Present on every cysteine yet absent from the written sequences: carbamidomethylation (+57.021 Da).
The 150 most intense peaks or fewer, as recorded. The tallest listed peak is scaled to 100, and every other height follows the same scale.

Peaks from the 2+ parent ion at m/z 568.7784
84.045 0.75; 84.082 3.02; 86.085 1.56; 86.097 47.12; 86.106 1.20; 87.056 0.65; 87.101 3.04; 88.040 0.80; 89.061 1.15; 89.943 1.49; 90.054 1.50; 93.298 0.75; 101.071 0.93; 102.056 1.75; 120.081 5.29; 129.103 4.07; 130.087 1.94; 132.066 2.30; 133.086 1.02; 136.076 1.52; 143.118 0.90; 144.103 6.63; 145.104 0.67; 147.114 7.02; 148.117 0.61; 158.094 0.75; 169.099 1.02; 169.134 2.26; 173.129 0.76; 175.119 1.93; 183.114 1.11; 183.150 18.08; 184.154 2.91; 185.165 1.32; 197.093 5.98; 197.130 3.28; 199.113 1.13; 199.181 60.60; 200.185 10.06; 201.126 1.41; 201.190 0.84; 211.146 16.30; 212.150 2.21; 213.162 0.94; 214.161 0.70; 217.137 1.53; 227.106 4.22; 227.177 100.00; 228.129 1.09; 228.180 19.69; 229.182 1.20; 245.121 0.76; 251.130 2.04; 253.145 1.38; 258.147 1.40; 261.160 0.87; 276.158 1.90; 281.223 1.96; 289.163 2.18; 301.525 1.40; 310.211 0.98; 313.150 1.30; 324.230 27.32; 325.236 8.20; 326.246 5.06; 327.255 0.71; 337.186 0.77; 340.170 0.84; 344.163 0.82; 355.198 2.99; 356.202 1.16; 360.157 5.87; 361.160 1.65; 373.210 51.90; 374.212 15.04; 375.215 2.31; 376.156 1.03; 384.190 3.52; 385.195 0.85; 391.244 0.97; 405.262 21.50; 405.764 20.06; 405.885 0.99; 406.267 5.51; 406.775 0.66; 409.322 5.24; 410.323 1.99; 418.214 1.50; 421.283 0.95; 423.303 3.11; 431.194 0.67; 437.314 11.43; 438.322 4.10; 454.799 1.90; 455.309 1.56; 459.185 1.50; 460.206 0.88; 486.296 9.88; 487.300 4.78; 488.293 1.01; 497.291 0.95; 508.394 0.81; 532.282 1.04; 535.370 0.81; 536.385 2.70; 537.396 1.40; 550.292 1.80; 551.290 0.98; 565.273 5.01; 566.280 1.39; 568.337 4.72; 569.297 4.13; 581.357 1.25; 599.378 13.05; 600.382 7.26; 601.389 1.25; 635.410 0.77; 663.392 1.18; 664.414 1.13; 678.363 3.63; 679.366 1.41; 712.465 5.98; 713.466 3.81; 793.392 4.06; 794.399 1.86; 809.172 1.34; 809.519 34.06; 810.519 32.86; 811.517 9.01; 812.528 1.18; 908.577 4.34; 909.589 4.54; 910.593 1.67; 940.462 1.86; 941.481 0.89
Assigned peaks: y1 +R (175.119), y2 +N (289.163), y3 +E (418.214), y4 +F (565.273), y5 +L (678.363), y6 +D (793.392), y7 +F (940.462), b2 +(+27.99)-AP (197.093), b3 +F (344.163), b4 +D (459.185), y1-NH3 (158.094), a2 (169.099), a4 (431.194), immonium E-H2O (84.045), immonium L/I (86.097), immonium N (87.056), immonium D (88.040), immonium E (102.056), immonium F (120.081), immonium L/I isotope (87.101), y4 isotope (566.280), y5 isotope (679.366), y6 isotope (794.399)
Proposed peptide: (+27.99)-APFDLFENR (40%); or something else (60%)

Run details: The origin of the sample is Homo sapiens. The sample: material: kidney biopsy, formalin-fixed paraffin-embedded; clinical group: focal segmental glomerulosclerosis (children). The proteins were cleaved with trypsin. How were the spectra acquired? On Q Exactive HF, using HCD.